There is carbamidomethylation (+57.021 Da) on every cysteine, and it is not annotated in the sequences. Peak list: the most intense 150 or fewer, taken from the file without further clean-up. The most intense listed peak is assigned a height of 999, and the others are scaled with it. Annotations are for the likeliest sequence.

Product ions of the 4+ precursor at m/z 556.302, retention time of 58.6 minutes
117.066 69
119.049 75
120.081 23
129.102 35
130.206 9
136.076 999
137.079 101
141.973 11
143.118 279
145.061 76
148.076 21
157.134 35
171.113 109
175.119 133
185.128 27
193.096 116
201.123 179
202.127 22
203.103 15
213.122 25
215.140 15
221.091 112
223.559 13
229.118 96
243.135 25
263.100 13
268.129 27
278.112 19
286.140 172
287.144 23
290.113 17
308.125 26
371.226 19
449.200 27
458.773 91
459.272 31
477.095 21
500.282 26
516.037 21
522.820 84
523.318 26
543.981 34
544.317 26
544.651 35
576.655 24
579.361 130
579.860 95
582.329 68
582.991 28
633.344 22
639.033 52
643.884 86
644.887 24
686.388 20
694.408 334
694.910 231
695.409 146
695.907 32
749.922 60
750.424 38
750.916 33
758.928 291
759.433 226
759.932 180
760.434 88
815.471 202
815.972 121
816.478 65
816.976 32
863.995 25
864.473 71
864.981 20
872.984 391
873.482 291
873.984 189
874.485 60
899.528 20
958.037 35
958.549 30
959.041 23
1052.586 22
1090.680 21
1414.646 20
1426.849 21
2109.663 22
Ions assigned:
- y1 +R, 175.119
- y7^2+, 458.773
- y8^2+ +K, 522.820
- y9^2+ +L, 579.361
- y10^2+ +E, 643.884
- y11^2+ +T, 694.408
- y12^2+ +E, 758.928
- y13^2+ +L, 815.471
- y13^3+, 543.981
- y14^2+ +D, 872.984
- y14^3+, 582.329
- y16^2+ +GL, 958.037
- y16^3+, 639.033
- b2 +SG, 145.061
- b3 +Y, 308.125
- y12-H2O^2+, 749.922
- y14-NH3^2+, 864.473
- b3-H2O, 290.113
- a2, 117.066
- int GL-CO, 143.118
- int GL, 171.113
- int GY-CO, 193.096
- int LD-CO, 201.123
- int LE-CO, 215.140
- int GY, 221.091
- int LD, 229.118
- int LE, 243.135
- int GYG, 278.112
- int GLD, 286.140
- int ELK, 371.226
- int YGLD, 449.200
- Imm-Y, 136.076
- Imm-Y isotope, 137.079
- int LD-CO isotope, 202.127
- int GLD isotope, 287.144
- y7^2+ isotope, 459.272
- y8^2+ isotope, 523.318
- y13^3+ isotope, 544.317
- y13^3+ 2nd isotope, 544.651
- y9^2+ isotope, 579.860
- y11^2+ isotope, 694.910
- y11^2+ 2nd isotope, 695.409
- y11^2+ 3rd isotope, 695.907
- y12-H2O^2+ isotope, 750.424
- y12^2+ isotope, 759.433
- y12^2+ 2nd isotope, 759.932
- y12^2+ 3rd isotope, 760.434
- y13^2+ isotope, 815.972
- y13^2+ 2nd isotope, 816.478
- y13^2+ 3rd isotope, 816.976
- y14-NH3^2+ isotope, 864.981
- y14^2+ isotope, 873.482
- y14^2+ 2nd isotope, 873.984
- y14^2+ 3rd isotope, 874.485
Best match: SGYGLDLETELKMLRVIER (secure)
PTMs: none
Chemical formula: C97H164N26O31S
Explained intensity: 90%
Bond coverage: 11 of 18
Source protein: Probable imidazolonepropionase (AMDHD1, Q96NU7)
Protein's organism: Homo sapiens
Precursor neutral mass: 2221.179 Da
Order not fixed by the main ion series: S1-G2, G4-L5, M13-E18

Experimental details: Sample source (organism): Homo sapiens. Protease: trypsin. Acquired with HCD fragmentation.